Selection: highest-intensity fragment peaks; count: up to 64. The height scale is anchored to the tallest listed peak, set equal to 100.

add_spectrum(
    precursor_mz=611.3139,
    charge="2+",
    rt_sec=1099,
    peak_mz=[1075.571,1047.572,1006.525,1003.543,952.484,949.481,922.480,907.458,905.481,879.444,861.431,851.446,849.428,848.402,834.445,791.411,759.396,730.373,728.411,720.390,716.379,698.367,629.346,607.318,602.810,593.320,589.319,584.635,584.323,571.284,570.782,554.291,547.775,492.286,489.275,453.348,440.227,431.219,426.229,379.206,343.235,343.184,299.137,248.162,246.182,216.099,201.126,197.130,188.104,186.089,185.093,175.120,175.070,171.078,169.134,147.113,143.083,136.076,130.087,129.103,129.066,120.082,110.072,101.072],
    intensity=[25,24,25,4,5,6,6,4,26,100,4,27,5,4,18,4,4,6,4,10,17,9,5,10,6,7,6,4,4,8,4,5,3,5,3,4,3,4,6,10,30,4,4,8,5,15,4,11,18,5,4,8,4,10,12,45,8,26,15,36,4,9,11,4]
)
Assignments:
147.113 y1
248.162 y2
379.206 y3
492.286 y4
607.318 y5
720.390 y6
834.445 y7
905.481 y8
1006.525 y9
554.291 y10^2
216.099 b2
129.103 y1-H2O
130.087 y1-NH3
299.137 b3-H2O
188.104 a2
602.810 parent-NH3^2
Candidates, best first:
#1 NTTANIDIMTK (0.99)
Modified residues: none | Chemical formula: C50H88N14O19S | Share of listed intensity explained: 35% | Bond coverage: 10 of 10 | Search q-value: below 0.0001 | Source protein: Conserved protein (DEACI_2399, A0A8S0WYY6) | Location: 36-46 | Observed mass: 1220.613 Da | Order not shown by the fragments: none

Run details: The sample under study is from Acididesulfobacillus acetoxydans. Protein digestion was performed with trypsin. Spectra were recorded on Orbitrap Exploris 480 using HCD fragmentation.